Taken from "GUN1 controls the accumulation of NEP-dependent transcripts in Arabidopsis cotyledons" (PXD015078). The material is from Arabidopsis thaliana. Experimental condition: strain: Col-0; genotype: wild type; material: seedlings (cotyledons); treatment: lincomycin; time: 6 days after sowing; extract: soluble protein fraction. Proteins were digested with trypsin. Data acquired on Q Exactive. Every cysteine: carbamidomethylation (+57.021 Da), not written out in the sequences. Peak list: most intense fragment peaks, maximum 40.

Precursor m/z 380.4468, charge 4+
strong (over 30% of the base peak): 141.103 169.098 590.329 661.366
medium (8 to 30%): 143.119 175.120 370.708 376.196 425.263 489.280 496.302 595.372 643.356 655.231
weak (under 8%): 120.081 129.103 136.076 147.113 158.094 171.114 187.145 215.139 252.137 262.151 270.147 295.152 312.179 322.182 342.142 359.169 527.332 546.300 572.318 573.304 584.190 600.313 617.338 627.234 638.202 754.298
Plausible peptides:
- GLCNHGDAVVALHR, probability 0.99
PTMs: only the fixed ones
Formula: C63H103N23O19S
Share of listed intensity explained: 20%
Neutral mass: 1517.758 Da
Order not shown by the fragments: G1-L2, C3-D7, A8-V9
Peak assignments: a(2) (143.12), y(4) (496.30), y(1) (175.12), y(5) (595.37), y(3) (425.26), y(2) (312.18), b(7) (754.30), b(2) (171.11), y(1)-NH3 (158.09), y(2)-NH3 (295.15)